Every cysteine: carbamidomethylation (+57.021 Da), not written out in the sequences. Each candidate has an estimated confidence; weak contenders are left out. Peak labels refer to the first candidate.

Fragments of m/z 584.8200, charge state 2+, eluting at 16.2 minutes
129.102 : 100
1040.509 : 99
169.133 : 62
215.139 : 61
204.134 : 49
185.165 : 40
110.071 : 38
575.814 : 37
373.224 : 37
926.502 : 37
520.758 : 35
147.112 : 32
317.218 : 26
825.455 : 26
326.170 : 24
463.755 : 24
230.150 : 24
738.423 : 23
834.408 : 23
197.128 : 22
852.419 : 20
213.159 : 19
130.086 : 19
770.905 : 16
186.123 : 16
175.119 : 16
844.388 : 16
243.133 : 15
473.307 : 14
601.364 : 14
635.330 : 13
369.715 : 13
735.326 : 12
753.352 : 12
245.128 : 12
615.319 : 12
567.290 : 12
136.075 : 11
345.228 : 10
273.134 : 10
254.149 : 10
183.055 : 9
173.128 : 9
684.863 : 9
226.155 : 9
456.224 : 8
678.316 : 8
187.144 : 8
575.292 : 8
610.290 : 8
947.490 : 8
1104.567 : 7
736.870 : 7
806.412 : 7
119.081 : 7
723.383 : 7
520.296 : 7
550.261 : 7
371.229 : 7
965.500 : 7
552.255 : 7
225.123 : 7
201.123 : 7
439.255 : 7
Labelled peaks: 110.071 [H immonium], 129.102 [y1-H2O], 130.086 [y1-NH3], 147.112 [y1], 185.165 [int VL-CO], 186.123 [y2-H2O], 204.134 [y2], 213.159 [int VL], 215.139 [a2], 225.123 [b2-H2O], 243.133 [b2], 317.218 [y3], 326.170 [b3-H2O], 369.715 [y7^2+], 463.755 [y9^2+], 473.307 [y5], 520.296 [y10^2+], 550.261 [b5-H2O], 575.814 [precursor-H2O^2+], 601.364 [y6], 678.316 [b6-H2O], 738.423 [y7], 753.352 [b7], 825.455 [y8], 834.408 [b8-H2O], 852.419 [b8], 926.502 [y9], 947.490 [b9-H2O], 965.500 [b9]
First choice: ELTSHQGVLGK, 0.99
Precursor error: +0.6 ppm; Intensity explained: 56%; Bond coverage: 10 of 10; Observed mass: 1167.625 Da

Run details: The sample analysed here came from Homo sapiens. Sample details: material: right atrium biopsy; clinical group: mitral valve regurgitation; fraction: 3. Protease: trypsin. Spectra were recorded on Q Exactive using HCD fragmentation.